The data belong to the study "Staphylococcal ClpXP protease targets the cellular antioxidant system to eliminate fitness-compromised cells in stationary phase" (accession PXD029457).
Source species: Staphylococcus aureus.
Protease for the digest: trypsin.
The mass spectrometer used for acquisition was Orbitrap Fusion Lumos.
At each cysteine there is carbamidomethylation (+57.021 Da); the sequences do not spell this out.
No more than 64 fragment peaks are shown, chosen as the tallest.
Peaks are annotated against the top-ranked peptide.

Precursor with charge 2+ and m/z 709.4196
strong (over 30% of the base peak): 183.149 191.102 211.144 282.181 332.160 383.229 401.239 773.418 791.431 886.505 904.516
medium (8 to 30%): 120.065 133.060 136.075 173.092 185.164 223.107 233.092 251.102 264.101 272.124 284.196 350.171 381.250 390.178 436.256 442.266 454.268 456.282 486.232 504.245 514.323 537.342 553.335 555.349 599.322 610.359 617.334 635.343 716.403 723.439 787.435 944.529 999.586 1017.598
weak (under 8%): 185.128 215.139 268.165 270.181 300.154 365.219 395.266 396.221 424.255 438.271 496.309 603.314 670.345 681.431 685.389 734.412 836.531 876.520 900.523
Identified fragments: 120.07 -> y1+; 191.10 -> y2+; 401.24 -> y4+; 514.32 -> y5+; 251.10 -> b2+; 350.17 -> b3+; 635.34 -> b6+; 734.41 -> b7+; 791.43 -> b8+; 904.52 -> b9+; 1017.60 -> b10+; 173.09 -> y2-H2O+; 383.23 -> y4-H2O+; 496.31 -> y5-H2O+; 836.53 -> y9-H2O+; 233.09 -> b2-H2O+; 332.16 -> b3-H2O+; 617.33 -> b6-H2O+; 716.40 -> b7-H2O+; 773.42 -> b8-H2O+; 886.51 -> b9-H2O+; 999.59 -> b10-H2O+; 223.11 -> a2+; 876.52 -> a9+; 183.15 -> int LP-CO; 185.13 -> int IA; 211.14 -> int LP; 215.14 -> int LT; 270.18 -> int VGL; 282.18 -> int PIA; 284.20 -> int GLL; 381.25 -> int GLLP; 395.27 -> int LPIA; 136.08 -> Y immonium
First choice: YSVLTAVGLLPIAT (99%)
Formula: C67H112N14O19
Theoretical neutral mass: 1416.8228 Da
Mass error: +1.3 ppm
Matched intensity: 74%
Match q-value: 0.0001
From protein: Glucose-6-phosphate isomerase (pgi, P64194)
Position in protein: 203-216
Measured neutral mass: 1416.825 Da